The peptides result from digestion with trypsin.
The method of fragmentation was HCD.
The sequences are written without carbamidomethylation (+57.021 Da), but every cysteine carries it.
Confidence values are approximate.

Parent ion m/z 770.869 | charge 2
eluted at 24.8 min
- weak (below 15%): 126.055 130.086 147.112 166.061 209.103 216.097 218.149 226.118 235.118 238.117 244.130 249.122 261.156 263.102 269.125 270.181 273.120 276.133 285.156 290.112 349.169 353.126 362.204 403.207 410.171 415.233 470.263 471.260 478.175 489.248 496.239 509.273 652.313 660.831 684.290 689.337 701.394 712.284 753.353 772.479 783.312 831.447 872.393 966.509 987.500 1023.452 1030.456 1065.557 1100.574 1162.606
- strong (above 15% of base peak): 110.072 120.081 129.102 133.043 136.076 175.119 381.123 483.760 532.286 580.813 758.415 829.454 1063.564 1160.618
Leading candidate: YGCPPHAGGGIGLER
Conf.: confident
Modifications: only the fixed ones
Elemental formula: C66H101N21O20S
Monoisotopic mass: 1539.7252 Da
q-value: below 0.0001
Measured neutral mass: 1539.723 Da
Order not shown by the fragments: G9-E14
Peaks accounted for: y1 175.119, y7 701.394, y8 758.415, y9 829.454, y9++ 415.233, y10 966.509, y10++ 483.760, y11 1063.564, y11++ 532.286, y12 1160.618, y12++ 580.813, y13++ 660.831, y14++ 689.337, b3 381.123, b4 478.175, b6 712.284, y13-NH3++ 652.313, a3 353.126, a6 684.290, int. HA 209.103, int. PH 235.118, int. GGGI 285.156, int. PPHA 403.207, imm(H) 110.072, imm(C(cam)) 133.043, imm(Y) 136.076